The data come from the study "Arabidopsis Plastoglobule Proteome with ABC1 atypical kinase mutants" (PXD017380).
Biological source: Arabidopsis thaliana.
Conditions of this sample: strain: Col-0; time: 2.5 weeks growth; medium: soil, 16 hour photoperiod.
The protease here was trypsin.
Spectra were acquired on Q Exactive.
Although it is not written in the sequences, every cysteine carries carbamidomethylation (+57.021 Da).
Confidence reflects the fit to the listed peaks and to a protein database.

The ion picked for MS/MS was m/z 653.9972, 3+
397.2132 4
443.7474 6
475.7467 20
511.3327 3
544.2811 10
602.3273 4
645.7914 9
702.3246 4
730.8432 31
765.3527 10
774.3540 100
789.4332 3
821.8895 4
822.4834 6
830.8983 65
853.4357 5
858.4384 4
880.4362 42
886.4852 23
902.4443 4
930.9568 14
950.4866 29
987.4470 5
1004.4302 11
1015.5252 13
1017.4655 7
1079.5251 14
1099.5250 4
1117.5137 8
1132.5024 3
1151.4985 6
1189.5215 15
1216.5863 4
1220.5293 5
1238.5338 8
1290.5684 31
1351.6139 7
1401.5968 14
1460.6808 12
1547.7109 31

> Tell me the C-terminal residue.
K, lysine.

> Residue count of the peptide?
Length: 18 residues.

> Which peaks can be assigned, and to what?
| m/z | ion |
|---|---|
| 397.21 | y3 +SYK |
| 544.28 | y4 +F |
| 902.44 | y7 +RSD |
| 1017.47 | y8 +D |
| 1132.50 | y9 +D |
| 1189.52 | y10 +G |
| 1290.57 | y11 +T |
| 645.79 | y11(2+) |
| 702.32 | y12(2+) +L |
| 1460.68 | y13 +G |
| 730.84 | y13(2+) |
| 1547.71 | y14 +S |
| 774.35 | y14(2+) |
| 830.90 | y15(2+) +I |
| 880.44 | y16(2+) +V |
| 930.96 | y17(2+) +T |
| 765.35 | y14-18(2+) |
| 821.89 | y15-18(2+) |

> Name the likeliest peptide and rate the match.
VTVISGLTGDDRSDFSYK
Match confidence: secure, 99%

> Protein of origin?
F14L17.11 protein (F14L17.11, Q9M9S8), residues 353 to 370 (not unique: other genes encoding it, 1).

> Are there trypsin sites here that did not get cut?
Missed cleavages: 1; C-terminal to R12.

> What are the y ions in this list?
y3, y4, y7, y8, y9, y10, y11, y12, y13, y14, y15, y16 and y17.